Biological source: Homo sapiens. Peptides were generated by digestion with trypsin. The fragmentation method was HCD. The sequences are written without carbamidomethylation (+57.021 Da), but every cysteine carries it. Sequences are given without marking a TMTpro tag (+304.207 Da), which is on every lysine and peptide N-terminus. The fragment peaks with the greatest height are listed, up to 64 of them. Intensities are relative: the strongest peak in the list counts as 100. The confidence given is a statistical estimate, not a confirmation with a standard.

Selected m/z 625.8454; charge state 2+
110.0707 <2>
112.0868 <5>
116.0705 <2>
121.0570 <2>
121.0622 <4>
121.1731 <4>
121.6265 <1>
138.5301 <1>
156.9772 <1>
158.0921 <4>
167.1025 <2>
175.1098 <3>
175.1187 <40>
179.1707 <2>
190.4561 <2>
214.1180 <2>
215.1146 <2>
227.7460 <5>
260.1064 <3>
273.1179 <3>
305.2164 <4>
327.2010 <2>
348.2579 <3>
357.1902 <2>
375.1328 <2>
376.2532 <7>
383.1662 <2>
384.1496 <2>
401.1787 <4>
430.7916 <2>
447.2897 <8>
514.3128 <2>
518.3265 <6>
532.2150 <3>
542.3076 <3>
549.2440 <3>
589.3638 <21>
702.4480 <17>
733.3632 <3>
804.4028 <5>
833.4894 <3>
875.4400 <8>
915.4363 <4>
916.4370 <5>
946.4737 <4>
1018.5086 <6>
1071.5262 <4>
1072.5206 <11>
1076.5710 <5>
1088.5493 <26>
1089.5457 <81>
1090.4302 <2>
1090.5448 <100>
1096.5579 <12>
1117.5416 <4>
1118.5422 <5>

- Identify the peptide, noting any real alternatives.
  AAAALMQDR 99%

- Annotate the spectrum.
  175.1187 -> y1, 549.2440 -> y4, 733.3632 -> y6, 804.4028 -> y7, 875.4400 -> y8, 376.2532 -> b1, 447.2897 -> b2, 518.3265 -> b3, 589.3638 -> b4, 702.4480 -> b5, 833.4894 -> b6, 1076.5710 -> b8, 158.0921 -> y1-NH3, 273.1179 -> y2-NH3, 401.1787 -> y3-NH3, 532.2150 -> y4-NH3, 348.2579 -> a1, 214.1180 -> internal AAA, 327.2010 -> internal AAAL, 375.1328 -> internal MQD, 112.0868 -> immonium R-NH3, 305.2164 -> tag ion

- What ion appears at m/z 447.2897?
  That's b2 at m/z 447.2897, in other words the first 2 residues (AA), charge 1+.